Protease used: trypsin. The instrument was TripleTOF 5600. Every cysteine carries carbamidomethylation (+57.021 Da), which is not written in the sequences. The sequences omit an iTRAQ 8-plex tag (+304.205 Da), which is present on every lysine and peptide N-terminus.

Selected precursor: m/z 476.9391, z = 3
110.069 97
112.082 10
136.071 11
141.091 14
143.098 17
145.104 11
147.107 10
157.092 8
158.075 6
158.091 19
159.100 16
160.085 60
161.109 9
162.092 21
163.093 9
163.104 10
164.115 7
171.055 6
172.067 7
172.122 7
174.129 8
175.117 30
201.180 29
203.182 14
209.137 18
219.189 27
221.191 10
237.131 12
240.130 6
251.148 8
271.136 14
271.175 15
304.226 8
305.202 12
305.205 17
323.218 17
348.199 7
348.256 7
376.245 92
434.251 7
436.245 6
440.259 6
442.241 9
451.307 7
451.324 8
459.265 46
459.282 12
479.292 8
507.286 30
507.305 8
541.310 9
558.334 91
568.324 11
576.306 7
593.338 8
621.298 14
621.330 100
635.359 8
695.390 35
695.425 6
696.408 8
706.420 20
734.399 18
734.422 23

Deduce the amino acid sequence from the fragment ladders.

The precursor ion at m/z 476.9391 carries charge 3+, so its neutral mass is 1427.795 Da.

y series, C-terminal residue first, counted from water plus a proton (19.018):
y1 175.117: +156.099 = R
y 459.265: +284.148 = a gap, perhaps Q + R
y 558.334: +99.069 = V
y 695.390: +137.056 = H
Last y -> MH+ (whole peptide): 733.41 = an unread stretch

For the b series, read from the N-terminus and start from a proton (1.007):
b1 376.245: +375.238 = A with the terminal +304.21
b2 507.286: +131.041 = M
b3 621.330: +114.044 = N
b4 734.422: +113.092 = L/I

That gives AMNLHV[284.148]R; these steps do not settle the rest. L = Leu or Ile.

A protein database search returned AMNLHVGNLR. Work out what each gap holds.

Gap 284.148 -> GNL (284.148)
The whole peptide comes to 1427.797 Da, against 1427.795 measured.

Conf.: confident
Peak labels:
y1 +R	175.117
y4 +GNL	459.265
y5 +V	558.334
y6 +H	695.390
y6^2+	348.199
b1 +A	376.245
b2 +M	507.286
b3 +N	621.330
b4 +L	734.422
b5^2+ +H	436.245
y1-17	158.091
y2-17	271.175
y4-17	442.241
y5-17	541.310
a1	348.256
a2	479.292
a3	593.338
a4	706.420
int HV-28	209.137
int HV	237.131
int LH	251.148
imm H	110.069